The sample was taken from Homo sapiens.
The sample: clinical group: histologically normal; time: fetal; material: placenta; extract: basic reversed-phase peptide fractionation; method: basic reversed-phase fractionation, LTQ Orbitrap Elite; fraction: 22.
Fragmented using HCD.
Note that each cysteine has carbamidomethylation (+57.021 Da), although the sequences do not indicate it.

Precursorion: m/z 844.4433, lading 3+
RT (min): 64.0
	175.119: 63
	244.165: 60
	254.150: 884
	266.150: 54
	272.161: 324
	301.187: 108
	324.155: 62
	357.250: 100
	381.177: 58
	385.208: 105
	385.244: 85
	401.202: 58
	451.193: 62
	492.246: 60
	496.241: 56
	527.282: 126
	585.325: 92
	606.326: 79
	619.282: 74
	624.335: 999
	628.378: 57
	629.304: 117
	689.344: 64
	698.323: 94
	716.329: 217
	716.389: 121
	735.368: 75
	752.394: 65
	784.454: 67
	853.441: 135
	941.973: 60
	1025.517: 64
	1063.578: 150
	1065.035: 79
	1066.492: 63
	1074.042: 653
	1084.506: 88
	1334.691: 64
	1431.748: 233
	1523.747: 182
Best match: ASLLPPAPEHSPPSSPLTQPPEGPK - 0.99
Formula: C114H179N29O36; Calculated monoisotopic mass: 2530.3068 Da; Protein's organism: Homo sapiens; Neutral mass: 2530.308 Da; Order taken from the database: A1-L3, P6-S11, P13-S15, P16-L17, P21-E22, P24-K25
Interpreted peaks:
* 244.17 = y2 +PK
* 301.19 = y3 +G
* 527.28 = y5 +PE
* 624.34 = y6 +P
* 752.39 = y7 +Q
* 853.44 = y8 +T
* 1063.58 = y10 +PL
* 1334.69 = y13 +PSS
* 1431.75 = y14 +P
* 1025.52 = y20^2
* 1074.04 = y21^2 +P
* 272.16 = b3 +ASL
* 385.24 = b4 +L
* 606.33 = y6-18
* 735.37 = y7-17
* 1065.04 = y21-18^2
* 254.15 = b3-18
* 357.25 = a4
* 266.15 = internal PPA
* 324.16 = internal PPE
* 381.18 = internal PPEG
* 385.21 = internal SSPL
* 451.19 = internal PEHS
* 492.25 = internal PPAPE
* 619.28 = internal PAPEHS
* 629.30 = internal PPAPEH